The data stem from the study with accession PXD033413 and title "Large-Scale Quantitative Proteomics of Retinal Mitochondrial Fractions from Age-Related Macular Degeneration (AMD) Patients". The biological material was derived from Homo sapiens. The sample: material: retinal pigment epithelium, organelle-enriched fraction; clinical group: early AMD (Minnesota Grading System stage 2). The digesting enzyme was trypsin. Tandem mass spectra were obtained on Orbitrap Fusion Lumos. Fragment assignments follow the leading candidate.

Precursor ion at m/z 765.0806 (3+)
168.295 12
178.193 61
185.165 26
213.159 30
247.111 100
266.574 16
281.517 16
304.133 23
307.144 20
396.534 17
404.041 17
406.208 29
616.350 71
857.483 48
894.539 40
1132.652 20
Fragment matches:
y2	307.144
y3	406.208
y5	616.350
y8	857.483
b2	213.159
a2	185.165
Ranked matches:
- VLVDVATFPVYTMGAIPIVC[Carbamidomethyl]K [fairly high, 90%]
PTMs: carbamidomethylation on C20 | Monoisotopic mass: 2292.2262 Da | Mass error: -2.7 ppm | Matched intensity: 41% | Cleavages seen: 5 of 20 | Taxon: Homo sapiens